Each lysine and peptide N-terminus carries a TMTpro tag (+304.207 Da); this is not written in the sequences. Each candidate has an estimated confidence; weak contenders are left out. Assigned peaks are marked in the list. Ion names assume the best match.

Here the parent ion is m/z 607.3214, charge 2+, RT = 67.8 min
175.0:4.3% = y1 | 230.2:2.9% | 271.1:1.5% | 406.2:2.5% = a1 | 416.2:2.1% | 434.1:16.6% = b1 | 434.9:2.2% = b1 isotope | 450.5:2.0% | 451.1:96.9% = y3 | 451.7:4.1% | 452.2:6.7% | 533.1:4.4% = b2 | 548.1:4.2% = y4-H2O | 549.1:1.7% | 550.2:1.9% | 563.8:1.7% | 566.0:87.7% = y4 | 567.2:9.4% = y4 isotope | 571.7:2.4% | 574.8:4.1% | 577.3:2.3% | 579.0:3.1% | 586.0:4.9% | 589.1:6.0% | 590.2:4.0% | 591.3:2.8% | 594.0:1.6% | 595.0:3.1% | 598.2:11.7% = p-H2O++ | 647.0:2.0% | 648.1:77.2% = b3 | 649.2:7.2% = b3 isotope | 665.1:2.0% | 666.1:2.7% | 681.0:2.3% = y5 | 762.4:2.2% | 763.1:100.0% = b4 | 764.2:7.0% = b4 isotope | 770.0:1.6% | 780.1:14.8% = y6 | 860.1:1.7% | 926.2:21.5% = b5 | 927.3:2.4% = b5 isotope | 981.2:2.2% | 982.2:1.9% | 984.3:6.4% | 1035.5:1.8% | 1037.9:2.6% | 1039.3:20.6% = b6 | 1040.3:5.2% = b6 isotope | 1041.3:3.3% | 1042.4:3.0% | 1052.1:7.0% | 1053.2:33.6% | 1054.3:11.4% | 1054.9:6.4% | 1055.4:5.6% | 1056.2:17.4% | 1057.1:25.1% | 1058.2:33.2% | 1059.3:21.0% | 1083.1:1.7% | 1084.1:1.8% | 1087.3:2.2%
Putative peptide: EVDDYIR
Confidence: 99%
Modifications: only the fixed ones
Elemental formula: C47[13C]7H85N11[15N]2O18
Monoisotopic mass: 1212.6311 Da
Share of listed intensity explained: 66%
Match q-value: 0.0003
Residues whose order the peaks leave open: none

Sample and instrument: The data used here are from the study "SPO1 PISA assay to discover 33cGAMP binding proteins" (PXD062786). Species of origin: Bacillus phage SPO1. Experimental condition: material: phage-infected cell lysate; extract: soluble protein after heat treatment (PISA); multiplexed conditions: buffer control, 3′3′-cGAMP 200 µM, 3′3′-cGG 200 µM; heat gradient 48–58 °C. Proteolysis was carried out with trypsin. The mass spectrometer used was Orbitrap Eclipse, with CID as the fragmentation method. Expect fragment mass errors of up to 0.5 m/z.